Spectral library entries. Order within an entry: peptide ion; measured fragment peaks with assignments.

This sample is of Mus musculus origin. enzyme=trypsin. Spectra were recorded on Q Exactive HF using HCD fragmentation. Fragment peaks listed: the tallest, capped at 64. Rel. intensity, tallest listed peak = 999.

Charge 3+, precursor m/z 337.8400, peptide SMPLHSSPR
102.055(90)
103.054(25)
104.053(62) imm M
110.072(602) imm H
112.087(57) imm R-NH3
120.081(999)
129.102(295)
130.087(224)
133.986(25)
136.076(33)
143.082(801)
147.113(174)
153.004(30)
173.129(27)
175.120(27) y1
177.102(425)
181.036(24)
183.149(194)
186.110(31)
191.085(323) a2
197.104(64)
211.144(30)
214.725(67)
221.128(57)
225.098(78)
239.114(23)
251.149(25)
255.143(23) y2-NH3
266.647(55)
272.172(29) y2
283.145(139) y5-H2O++
292.151(464) y5++
294.181(22)
310.163(81)
342.188(33)
348.693(75) y6++
353.681(72)
359.207(34) y3
362.680(90)
367.669(29)
371.216(22)
376.678(123)
376.853(98)
381.197(23)
382.860(191)
395.228(68)
397.219(165) y7++
399.209(129)
404.197(61)
408.199(22)
418.192(115)
427.201(94)
446.235(324) y4
477.734(58)
500.256(64)
500.737(20)
509.739(21)
528.254(161)
566.267(23)
583.294(349) y5
587.291(30)
597.273(34)
615.287(126)
696.376(82) y6
Match confidence: high